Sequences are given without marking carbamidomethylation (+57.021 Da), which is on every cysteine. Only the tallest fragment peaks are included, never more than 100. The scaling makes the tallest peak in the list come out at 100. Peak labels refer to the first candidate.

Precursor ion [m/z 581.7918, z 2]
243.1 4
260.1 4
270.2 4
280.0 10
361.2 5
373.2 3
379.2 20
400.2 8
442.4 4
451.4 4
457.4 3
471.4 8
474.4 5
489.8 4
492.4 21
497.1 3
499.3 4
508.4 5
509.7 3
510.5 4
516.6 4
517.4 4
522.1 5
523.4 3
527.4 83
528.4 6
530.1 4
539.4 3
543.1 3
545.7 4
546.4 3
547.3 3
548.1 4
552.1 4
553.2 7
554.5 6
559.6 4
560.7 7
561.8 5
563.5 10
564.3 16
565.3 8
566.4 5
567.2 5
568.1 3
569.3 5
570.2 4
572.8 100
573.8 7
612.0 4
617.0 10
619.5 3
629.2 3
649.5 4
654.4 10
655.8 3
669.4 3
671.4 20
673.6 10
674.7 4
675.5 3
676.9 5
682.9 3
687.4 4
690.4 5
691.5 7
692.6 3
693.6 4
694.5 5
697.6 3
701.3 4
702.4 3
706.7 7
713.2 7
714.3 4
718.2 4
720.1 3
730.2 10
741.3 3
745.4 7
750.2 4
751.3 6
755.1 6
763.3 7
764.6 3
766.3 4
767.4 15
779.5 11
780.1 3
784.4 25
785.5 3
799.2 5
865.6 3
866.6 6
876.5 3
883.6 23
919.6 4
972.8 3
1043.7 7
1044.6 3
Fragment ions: b3-NH3 (270.2) | y2 (280.0) | y3 (379.2) | b4 (400.2) | b5 (457.4) | y4 (492.4) | precursor-H2O++ (572.8) | b7-NH3 (654.4) | b7 (671.4) | y7-H2O (745.4) | y7 (763.3) | b8-NH3 (767.4) | b8 (784.4) | b8 M+1 (785.5) | y8 (876.5) | b9 (883.6)
Rank 1: TANIGDVIVCT
Probability: 99%
Modifications: only the fixed ones; Chemical formula: C48H83N13O18S; Calculated monoisotopic mass: 1161.5700 Da; Error: -0.8 ppm; Cleavages seen: 6 of 10; Source protein: Large ribosomal subunit protein uL14 (rplN, P12875); Organism: Bacillus subtilis; Measured neutral mass: 1161.569 Da

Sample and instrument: Sampled organism(s): Bacillus subtilis subsp. subtilis str. 168. Sample details: strain: 168 trp+; material: cells (intracellular proteins); extract: Lys-C digest; method: LTQ Orbitrap Elite, CID. Fragmented using CID. MS2 resolution: low (0.5 m/z tolerance).